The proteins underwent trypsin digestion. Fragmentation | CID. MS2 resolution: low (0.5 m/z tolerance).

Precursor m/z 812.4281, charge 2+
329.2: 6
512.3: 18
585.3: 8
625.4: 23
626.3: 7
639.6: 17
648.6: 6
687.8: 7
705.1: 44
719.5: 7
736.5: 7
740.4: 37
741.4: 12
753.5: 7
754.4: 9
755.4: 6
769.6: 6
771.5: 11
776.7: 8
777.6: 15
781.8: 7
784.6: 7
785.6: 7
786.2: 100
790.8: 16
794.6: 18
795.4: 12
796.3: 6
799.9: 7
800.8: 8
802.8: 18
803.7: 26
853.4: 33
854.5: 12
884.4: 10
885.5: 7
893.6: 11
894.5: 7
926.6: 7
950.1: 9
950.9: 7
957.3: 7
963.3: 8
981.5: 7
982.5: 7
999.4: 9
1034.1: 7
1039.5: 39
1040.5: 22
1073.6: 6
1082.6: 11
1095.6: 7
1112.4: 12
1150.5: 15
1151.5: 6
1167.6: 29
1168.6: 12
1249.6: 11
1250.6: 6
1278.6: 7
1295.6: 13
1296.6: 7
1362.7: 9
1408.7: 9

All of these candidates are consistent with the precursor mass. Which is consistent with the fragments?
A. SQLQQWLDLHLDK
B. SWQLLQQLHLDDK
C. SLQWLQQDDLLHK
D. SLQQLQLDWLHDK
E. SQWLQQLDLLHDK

A

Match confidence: 99%
Interpreted peaks: 329.2 = b3, 512.3 = y4, 585.3 = b5, 625.4 = y5, 626.3 = y5 13C, 705.1 = y11^2+, 740.4 = y6, 741.4 = y6 13C, 771.5 = b6, 803.7 = parent-H2O^2+, 853.4 = y7, 854.5 = y7 13C, 884.4 = b7, 885.5 = b7 13C, 981.5 = b8-H2O, 999.4 = b8, 1039.5 = y8, 1040.5 = y8 13C, 1095.6 = b9-NH3, 1112.4 = b9, 1150.5 = y9-NH3, 1151.5 = y9-NH3 13C, 1167.6 = y9, 1168.6 = y9 13C, 1249.6 = b10, 1250.6 = b10 13C, 1278.6 = y10-NH3, 1295.6 = y10, 1296.6 = y10 13C, 1362.7 = b11, 1408.7 = y11